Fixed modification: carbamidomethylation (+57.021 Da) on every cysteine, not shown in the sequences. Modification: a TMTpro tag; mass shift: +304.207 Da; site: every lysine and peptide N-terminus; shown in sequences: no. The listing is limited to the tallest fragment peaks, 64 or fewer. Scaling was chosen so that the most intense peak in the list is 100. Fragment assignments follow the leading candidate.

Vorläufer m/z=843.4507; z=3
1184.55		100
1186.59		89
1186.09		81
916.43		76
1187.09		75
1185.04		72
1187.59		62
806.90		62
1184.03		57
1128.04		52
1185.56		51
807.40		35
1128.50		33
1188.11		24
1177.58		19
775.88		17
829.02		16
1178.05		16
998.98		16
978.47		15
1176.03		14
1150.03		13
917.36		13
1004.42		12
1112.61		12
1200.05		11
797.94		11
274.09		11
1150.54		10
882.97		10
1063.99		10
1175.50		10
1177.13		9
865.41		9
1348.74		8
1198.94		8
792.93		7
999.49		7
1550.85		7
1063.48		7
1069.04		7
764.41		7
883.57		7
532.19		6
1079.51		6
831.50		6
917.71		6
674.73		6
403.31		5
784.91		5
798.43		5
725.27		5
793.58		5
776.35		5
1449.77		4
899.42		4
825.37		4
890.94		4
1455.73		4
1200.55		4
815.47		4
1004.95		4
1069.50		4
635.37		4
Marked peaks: 274.09 y2, 403.31 y3, 532.19 y4, 635.37 b3, 674.73 y9(2+), 725.27 y10(2+), 764.41 b4, 775.88 y11(2+), 797.94 b9-18(2+), 806.90 b9(2+), 865.41 b5, 882.97 y13(2+), 890.94 b11(2+), 899.42 y8-17, 916.43 y8, 917.36 y8 iso1, 978.47 b6, 998.98 b13(2+), 1004.42 y15(2+), 1063.99 b14(2+), 1069.04 y16(2+), 1079.51 b7, 1128.04 b15(2+), 1177.58 b16(2+), 1348.74 y9, 1449.77 y10, 1550.85 y11
Peptide call: SENETLTTKPASEEEVR
Confidence in the match: 0.99
Lower-ranked matches: n/a
Molecular formula: C94[13C]14H180N24[15N]4O40 | Mass error: +1.6 ppm | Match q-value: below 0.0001 | Species: Streptomyces formicae | Precursor neutral mass: 2527.330 Da | Residues the ladder does not order: P10-A11, S12-E13

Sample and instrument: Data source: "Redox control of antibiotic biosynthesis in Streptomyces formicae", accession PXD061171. Sample organism: Streptomyces formicae. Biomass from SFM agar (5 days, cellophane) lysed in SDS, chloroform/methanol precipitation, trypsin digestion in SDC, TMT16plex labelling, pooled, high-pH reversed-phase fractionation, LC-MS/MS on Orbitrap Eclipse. Experimental condition: material: whole-cell biomass; medium: SFM agar; time: 5 days growth. The digesting enzyme was trypsin. Fragment spectra were generated by CID and measured on Orbitrap Eclipse. Fragments were measured at unit resolution, so match them within 0.5 m/z.